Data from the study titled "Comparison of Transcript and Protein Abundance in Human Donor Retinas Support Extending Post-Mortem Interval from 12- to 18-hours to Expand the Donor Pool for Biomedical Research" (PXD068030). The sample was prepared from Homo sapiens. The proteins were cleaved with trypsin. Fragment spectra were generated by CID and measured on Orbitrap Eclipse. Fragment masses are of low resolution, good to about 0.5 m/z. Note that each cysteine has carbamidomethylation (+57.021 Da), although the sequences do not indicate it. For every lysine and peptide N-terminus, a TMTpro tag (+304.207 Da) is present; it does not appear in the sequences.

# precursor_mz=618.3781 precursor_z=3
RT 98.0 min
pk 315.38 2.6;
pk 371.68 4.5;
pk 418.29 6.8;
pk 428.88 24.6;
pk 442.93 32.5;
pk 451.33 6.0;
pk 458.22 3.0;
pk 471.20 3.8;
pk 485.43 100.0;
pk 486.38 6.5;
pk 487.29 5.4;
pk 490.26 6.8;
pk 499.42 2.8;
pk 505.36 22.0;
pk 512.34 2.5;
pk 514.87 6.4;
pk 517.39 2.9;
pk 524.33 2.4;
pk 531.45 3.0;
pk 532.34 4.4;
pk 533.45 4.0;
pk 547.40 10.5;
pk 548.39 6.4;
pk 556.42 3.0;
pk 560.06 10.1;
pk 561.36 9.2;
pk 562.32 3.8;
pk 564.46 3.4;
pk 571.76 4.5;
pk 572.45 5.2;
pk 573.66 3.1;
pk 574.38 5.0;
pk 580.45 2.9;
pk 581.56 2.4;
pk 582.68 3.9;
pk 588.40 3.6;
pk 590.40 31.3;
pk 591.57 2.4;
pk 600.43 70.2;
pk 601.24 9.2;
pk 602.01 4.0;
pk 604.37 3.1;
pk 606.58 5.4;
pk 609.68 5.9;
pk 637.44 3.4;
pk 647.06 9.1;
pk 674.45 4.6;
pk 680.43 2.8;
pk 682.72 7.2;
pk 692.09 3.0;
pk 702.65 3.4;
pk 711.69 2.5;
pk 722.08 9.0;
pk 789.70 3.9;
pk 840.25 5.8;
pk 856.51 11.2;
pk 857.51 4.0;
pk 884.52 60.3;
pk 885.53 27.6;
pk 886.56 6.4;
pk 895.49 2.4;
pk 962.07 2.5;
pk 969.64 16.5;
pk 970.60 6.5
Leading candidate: GLGPLNIPLLADVTR
Estimated confidence: near certain, 99%
Calculated monoisotopic mass: 1852.1107 Da
Precursor error: +1.0 ppm
Backbone bonds with an ion: 7 of 14
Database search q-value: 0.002
Source protein: Peroxiredoxin-2 (PRDX2, P32119)
Neutral mass: 1852.112 Da
Stretches of unproven order: G1-G3, P4-L5, P8-L9, D12-R15
Peak labels:
490.26	y(4)
561.36	y(5)
674.45	y(6)
884.52	y(8)
442.93	y(8)++
499.42	y(9)++
556.42	y(10)++
532.34	b(3)
856.51	b(6)
428.88	b(6)++
969.64	b(7)
485.43	b(7)++
590.40	b(9)++
647.06	b(10)++
547.40	y(10)-H2O++
562.32	y(5) isotope
857.51	b(6) isotope
885.53	y(8) isotope
970.60	b(7) isotope